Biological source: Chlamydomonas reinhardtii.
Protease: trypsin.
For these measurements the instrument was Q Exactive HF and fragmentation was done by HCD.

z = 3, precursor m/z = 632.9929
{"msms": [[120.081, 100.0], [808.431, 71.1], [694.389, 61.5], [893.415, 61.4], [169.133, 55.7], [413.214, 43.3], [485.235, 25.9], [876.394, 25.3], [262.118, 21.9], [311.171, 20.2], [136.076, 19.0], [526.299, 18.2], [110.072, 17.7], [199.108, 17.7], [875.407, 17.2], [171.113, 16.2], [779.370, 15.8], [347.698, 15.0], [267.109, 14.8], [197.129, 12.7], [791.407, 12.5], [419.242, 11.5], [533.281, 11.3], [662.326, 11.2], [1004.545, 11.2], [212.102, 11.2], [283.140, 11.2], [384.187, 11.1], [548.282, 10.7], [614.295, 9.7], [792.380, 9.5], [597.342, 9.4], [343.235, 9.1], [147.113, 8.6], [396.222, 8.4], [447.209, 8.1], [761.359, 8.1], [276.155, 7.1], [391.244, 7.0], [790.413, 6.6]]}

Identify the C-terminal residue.
K, lysine.

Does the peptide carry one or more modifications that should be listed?
Modifications to report: none.

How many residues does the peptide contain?
The peptide has 17 residues.

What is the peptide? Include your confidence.
  TPTGQFFNPVNPALHEK [98%]

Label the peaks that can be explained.
imm. H at 110.072, imm. F at 120.081, y1 at 147.113, internal-PV-CO at 169.133, a2 at 171.113, internal-PV at 197.129, b2 at 199.108, internal-NP at 212.102, internal-FN at 262.118, internal-HE at 267.109, y2 at 276.155, internal-NPA at 283.140, internal-NPV at 311.171, y6^2+ at 347.698, internal-PTGQ at 384.187, internal-NPAL at 396.222, y3 at 413.214, internal-PALH at 419.242, b5 at 485.235, y4 at 526.299, internal-PALHE at 548.282, b6-H2O at 614.295, y6 at 694.389, b7-H2O at 761.359, b7 at 779.370, y7-H2O at 790.413, y7-NH3 at 791.407, y7 at 808.431, b8-H2O at 875.407, b8-NH3 at 876.394, b8 at 893.415, y9 at 1004.545